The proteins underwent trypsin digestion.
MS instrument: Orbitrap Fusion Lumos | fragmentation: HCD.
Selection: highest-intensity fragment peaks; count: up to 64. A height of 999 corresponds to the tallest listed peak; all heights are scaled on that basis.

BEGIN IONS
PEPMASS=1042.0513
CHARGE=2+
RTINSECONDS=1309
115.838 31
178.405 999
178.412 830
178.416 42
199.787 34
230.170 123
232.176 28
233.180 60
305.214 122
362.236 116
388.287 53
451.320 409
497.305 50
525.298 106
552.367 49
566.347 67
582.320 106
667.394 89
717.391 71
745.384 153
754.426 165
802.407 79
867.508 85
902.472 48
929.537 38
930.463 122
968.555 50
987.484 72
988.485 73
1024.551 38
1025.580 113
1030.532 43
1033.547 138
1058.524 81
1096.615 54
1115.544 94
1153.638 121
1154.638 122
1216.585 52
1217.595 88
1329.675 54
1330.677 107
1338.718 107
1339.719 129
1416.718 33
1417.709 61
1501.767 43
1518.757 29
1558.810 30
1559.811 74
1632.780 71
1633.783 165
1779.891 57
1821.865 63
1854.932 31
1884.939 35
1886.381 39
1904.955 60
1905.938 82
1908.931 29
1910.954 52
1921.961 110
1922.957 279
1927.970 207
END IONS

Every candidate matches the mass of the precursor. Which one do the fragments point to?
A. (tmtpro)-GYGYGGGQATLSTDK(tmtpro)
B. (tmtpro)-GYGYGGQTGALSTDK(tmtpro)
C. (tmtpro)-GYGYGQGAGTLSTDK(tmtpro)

C, (tmtpro)-GYGYGQGAGTLSTDK(tmtpro). For the b and y ions, the match counts are 19 for A, 19 for B and 24 for C.

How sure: 99%
Peaks accounted for: {"intact tag": 305.214, "b1": 362.236, "y1": 451.320, "a2": 497.305, "b2": 525.298, "y2": 566.347, "b3": 582.320, "y3": 667.394, "a4": 717.391, "b4": 745.384, "y4": 754.426, "b5": 802.407, "y5": 867.508, "a6": 902.472, "b6": 930.463, "y6": 968.555, "b7": 987.484, "b7 13C": 988.485, "y7": 1025.580, "a8": 1030.532, "precursor-NH3 2+": 1033.547, "b8": 1058.524, "y8": 1096.615, "b9": 1115.544, "y9": 1153.638, "y9 13C": 1154.638, "b10": 1216.585, "b11": 1329.675, "y11": 1338.718, "y11 13C": 1339.719, "b12": 1416.718, "y13": 1558.810, "b14": 1632.780}